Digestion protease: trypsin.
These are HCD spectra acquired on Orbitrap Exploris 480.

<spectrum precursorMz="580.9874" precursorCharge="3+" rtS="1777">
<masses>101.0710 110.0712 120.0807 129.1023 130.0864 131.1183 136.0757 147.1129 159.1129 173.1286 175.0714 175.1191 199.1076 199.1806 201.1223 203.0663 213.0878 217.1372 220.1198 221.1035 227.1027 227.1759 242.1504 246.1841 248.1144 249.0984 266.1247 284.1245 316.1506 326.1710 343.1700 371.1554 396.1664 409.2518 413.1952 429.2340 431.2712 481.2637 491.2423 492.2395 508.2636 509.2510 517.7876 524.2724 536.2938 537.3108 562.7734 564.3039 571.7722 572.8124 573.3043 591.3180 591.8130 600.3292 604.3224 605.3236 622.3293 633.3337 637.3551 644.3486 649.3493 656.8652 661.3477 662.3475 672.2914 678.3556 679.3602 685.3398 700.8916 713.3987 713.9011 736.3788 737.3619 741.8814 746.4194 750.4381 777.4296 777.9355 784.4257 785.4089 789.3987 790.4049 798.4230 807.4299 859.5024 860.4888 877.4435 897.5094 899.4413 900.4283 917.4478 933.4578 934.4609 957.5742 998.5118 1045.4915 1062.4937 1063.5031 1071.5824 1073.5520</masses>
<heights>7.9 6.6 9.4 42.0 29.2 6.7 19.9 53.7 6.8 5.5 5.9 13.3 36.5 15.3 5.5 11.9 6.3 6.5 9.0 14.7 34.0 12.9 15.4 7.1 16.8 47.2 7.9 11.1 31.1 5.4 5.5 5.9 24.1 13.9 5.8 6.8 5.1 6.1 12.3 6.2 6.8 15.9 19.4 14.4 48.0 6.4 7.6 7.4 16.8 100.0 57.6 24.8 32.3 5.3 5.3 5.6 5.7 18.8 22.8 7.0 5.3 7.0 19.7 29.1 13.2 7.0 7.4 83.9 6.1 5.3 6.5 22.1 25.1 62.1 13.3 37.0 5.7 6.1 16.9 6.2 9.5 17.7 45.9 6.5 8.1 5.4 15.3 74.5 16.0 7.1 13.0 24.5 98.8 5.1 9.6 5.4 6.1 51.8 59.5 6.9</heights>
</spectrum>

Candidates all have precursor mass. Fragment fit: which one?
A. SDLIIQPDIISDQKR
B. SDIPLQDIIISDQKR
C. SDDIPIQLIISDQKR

Pick A, SDLIIQPDIISDQKR. Counting the matched b and y ions gives 13 for A, 9 for B and 6 for C.

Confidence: confident, 99%
Peak assignments: 1071.5824 [y9]; 536.2938 [y9^2+]; 591.8130 [y10-NH3^2+]; 316.1506 [b3]; 591.3180 [y10-H2O^2+]; 633.3337 [y5]; 746.4194 [y6]; 175.1191 [y1]; 203.0663 [b2]; 859.5024 [y7]; 101.0710 [Imm-Q]; 656.8652 [y11^2+]; 429.2340 [b4]; 713.9011 [y12^2+ 13C]; 175.0714 [a2]; 600.3292 [y10^2+]; 713.3987 [y12^2+]; 431.2712 [y3]